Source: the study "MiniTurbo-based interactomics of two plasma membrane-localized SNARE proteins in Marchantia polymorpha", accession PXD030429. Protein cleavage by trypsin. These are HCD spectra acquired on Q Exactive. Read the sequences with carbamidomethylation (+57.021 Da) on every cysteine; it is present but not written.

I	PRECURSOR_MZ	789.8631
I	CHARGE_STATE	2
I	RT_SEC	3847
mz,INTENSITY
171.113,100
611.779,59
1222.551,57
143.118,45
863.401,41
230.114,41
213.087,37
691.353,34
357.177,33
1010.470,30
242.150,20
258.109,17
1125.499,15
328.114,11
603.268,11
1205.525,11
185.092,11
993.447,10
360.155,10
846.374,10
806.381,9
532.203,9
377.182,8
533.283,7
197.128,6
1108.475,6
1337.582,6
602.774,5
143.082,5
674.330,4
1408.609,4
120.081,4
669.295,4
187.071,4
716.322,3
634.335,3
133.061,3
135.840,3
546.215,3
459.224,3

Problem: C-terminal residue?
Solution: Asparagine, written N.

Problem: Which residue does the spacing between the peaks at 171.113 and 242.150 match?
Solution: The residue mass of alanine (A) is 71.037, which matches the gap of 71.037.

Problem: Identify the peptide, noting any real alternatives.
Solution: {"VAADPDFGDGTRFPN": "99%"}

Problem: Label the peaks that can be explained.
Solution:
* 133.061 = y1
* 230.114 = y2
* 377.182 = y3
* 533.283 = y4
* 634.335 = y5
* 691.353 = y6
* 806.381 = y7
* 863.401 = y8
* 1010.470 = y9
* 1125.499 = y10
* 1222.551 = y11
* 611.779 = y11^2
* 1337.582 = y12
* 669.295 = y12^2
* 1408.609 = y13
* 171.113 = b2
* 242.150 = b3
* 357.177 = b4
* 716.322 = b7
* 213.087 = y2-NH3
* 360.155 = y3-NH3
* 674.330 = y6-NH3
* 846.374 = y8-NH3
* 993.447 = y9-NH3
* 1108.475 = y10-NH3
* 1205.525 = y11-NH3
* 602.774 = y11-H2O^2
* 603.268 = y11-NH3^2
* 143.118 = a2
* 143.082 = internal-AA
* 187.071 = internal-AD
* 258.109 = internal-AAD
* 328.114 = internal-DPD
* 532.203 = internal-PDFGD
* 120.081 = Imm-F

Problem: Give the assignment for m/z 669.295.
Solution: Ion: y12^2. m/z: 669.295. Corresponds to the last 12 residues (DPDFGDGTRFPN), charge 2+.

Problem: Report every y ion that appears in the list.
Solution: y1, y2, y3, y4, y5, y6, y7, y8, y9, y10, y11, y12 and y13.